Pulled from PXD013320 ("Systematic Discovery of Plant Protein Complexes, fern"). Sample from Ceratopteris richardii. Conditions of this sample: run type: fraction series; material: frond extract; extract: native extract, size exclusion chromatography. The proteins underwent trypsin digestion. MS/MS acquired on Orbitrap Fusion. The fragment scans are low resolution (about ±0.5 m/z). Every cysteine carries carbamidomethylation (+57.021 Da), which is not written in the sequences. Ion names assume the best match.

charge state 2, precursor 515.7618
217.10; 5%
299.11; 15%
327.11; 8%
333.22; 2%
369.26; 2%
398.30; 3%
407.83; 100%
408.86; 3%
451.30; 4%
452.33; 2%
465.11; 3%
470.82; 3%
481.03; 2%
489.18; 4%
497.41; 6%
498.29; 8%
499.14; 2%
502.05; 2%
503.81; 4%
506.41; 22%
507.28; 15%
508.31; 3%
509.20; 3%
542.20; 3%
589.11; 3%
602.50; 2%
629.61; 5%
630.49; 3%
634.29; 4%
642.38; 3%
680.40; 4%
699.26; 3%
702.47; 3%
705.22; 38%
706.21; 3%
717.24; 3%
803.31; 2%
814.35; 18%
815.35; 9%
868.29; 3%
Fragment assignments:
489.18: y4
717.24: y6
814.35: y7
407.83: y7^2
217.10: b2
542.20: b5
699.26: y6-H2O
506.41: parent-H2O^2
815.35: y7+i
Suggested sequence: TDPDLSNLR (very strong, 99%)
Elemental formula: C42H71N13O17
Error: -0.0 ppm
Intensity explained: 51%
Cleavages seen: 3 of 8
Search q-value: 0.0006
Protein match: Tetratricopeptide repeat protein (KP509_01G049500, A0A8T2VL00)
Residues: 86-94
Species: Ceratopteris richardii